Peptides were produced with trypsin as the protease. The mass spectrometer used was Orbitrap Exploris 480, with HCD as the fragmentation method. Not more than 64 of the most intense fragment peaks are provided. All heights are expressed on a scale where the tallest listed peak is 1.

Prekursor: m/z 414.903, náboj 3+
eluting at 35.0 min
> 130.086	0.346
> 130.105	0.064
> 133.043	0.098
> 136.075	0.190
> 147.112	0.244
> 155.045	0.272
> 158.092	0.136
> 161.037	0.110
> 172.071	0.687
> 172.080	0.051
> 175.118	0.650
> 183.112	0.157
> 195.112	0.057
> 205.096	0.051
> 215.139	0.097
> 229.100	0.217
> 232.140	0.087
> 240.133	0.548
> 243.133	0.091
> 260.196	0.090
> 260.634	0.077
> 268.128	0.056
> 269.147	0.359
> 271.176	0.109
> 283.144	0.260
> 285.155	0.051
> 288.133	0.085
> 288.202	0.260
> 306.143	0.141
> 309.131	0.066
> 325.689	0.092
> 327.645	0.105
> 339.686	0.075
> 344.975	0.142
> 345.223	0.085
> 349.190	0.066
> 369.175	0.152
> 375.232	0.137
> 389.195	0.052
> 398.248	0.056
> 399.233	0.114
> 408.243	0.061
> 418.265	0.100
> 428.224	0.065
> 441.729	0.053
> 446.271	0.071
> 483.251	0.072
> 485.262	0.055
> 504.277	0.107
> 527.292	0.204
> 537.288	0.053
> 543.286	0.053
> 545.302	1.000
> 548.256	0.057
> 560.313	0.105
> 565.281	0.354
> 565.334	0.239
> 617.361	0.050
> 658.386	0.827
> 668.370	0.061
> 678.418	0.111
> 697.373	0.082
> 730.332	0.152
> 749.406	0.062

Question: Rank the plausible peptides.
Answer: GAKGNHLFGTLK
P(correct): 0.99

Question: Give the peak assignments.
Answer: 240.133: b3-NH3; 565.281: b6; 130.086: y1-NH3; 283.144: b6++; 147.112: y1; 565.334: y5; 306.143: int. FGT; 399.233: y7-H2O++; 678.418: y6; 418.265: y4; 260.196: y2; 288.133: int. FGT-H2O; 339.686: b7++; 483.251: b10-H2O++; 309.131: int. GNH; 428.224: b5; 408.243: y7++; 548.256: b6-NH3; 485.262: y9-NH3++; 441.729: b9++; 537.288: a6

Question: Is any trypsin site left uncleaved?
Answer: The sequence shows 1: after K3.

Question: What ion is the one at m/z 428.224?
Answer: m/z 428.224 is due to b5, that is, the first 5 residues (GAKGN), charge 1+.

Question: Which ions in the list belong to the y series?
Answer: y1, y2, y4, y5, y6 and y7.